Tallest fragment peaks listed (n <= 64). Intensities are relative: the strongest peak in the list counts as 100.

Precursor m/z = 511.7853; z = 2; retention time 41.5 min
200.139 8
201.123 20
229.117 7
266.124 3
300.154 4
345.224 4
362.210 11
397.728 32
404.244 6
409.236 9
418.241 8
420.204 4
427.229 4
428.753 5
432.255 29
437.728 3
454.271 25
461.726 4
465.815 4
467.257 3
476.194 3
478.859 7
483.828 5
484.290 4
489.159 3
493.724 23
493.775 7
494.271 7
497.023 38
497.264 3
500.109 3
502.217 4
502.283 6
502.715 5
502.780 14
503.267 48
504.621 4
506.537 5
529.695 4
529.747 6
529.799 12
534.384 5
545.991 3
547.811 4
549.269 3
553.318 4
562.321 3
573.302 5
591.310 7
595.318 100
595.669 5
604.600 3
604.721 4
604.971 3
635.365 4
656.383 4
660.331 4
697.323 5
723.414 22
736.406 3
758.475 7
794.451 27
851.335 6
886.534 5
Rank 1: DIAKYSIGR
How sure: confident
Mods: none
Mass error: +0.4 ppm
Matched intensity: 57%
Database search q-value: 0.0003
Protein match: Phospholipid phosphatase 1 (PLPP1, O14494)
Precursor neutral mass: 1021.556 Da
Order taken from the database: I7-R9
Interpreted peaks: 595.318 [y5], 503.267 [precursor-NH3++], 397.728 [y7++], 432.255 [y4], 794.451 [y7], 454.271 [y8++], 723.414 [y6], 201.123 [a2], 502.780 [precursor-H2O++], 362.210 [y6++], 200.139 [AK internal], 591.310 [b5], 229.117 [b2], 573.302 [b5-H2O], 300.154 [b3], 345.224 [y3], 660.331 [b6-H2O]
Probable second peptide in the scan: HQKQLTVGL [z=2] - 266.124 [b2], 635.365 [b5], 736.406 [b6], 758.475 [y7], 886.534 [y8]

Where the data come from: Material from Homo sapiens was analysed. Sample conditions: material: tumor tissue; clinical group: clear cell renal cell carcinoma; extract: HLA class I peptides (W6/32 immunoprecipitation). Sample preparation did not include digestion with a protease. Instrument = LTQ Orbitrap; fragmentation = CID.